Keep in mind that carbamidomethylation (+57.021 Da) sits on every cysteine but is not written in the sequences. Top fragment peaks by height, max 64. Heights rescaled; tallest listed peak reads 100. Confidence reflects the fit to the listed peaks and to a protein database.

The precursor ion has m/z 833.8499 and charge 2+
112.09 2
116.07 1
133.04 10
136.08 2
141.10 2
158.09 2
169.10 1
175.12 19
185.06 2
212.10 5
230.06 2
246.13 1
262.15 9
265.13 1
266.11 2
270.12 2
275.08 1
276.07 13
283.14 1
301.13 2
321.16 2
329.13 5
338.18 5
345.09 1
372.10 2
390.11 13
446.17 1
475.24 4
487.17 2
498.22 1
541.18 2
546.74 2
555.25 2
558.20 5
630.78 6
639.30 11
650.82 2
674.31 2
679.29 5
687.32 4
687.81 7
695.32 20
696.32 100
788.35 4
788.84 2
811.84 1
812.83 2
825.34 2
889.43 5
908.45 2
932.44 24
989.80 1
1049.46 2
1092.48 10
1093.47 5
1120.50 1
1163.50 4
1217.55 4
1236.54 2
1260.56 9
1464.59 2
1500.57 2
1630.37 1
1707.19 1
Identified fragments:
mz,ion
175.12,y1
338.18,y2
498.22,y3
696.32,y5
475.24,y7^2
555.25,y8^2
639.30,y10^2
276.07,b2
390.11,b3
487.17,b4
558.20,b5
158.09,y1-17
321.16,y2-17
679.29,y5-17
932.44,y7-17
1092.48,y8-17
546.74,y8-17^2
1163.50,y9-17
1260.56,y10-17
630.78,y10-17^2
687.32,y11-18^2
687.81,y11-17^2
372.10,b3-18
541.18,b5-17
133.04,a1
825.34,precursor-17^2
141.10,internal-PA-28
169.10,internal-PA
212.10,internal-NP
283.14,internal-NPA
329.13,internal-PAC
112.09,imm(R-17)
136.08,imm(Y)
Sequence: CDNPACPRPTCYR
ID confidence: secure
Lower-ranked matches: none
Molecular formula: C66H103N23O22S3 | Mass error: +2.5 ppm | Share of listed intensity explained: 76% | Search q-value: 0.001 | Source protein: Eukaryotic translation initiation factor 2 subunit gamma (NCU02810, Q7SEK4) | Species: Neurospora crassa

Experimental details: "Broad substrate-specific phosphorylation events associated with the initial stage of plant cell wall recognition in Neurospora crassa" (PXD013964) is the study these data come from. The biological material was derived from Neurospora crassa. Conditions of this sample: strain: FGSC 2489; genotype: wild type; medium: Vogel's salts, pre-grown on 2% sucrose; treatment: D-xylose; dose: 2 mM; time: 2 minute. Proteins were cut into peptides with trypsin. Acquisition instrument: Q Exactive.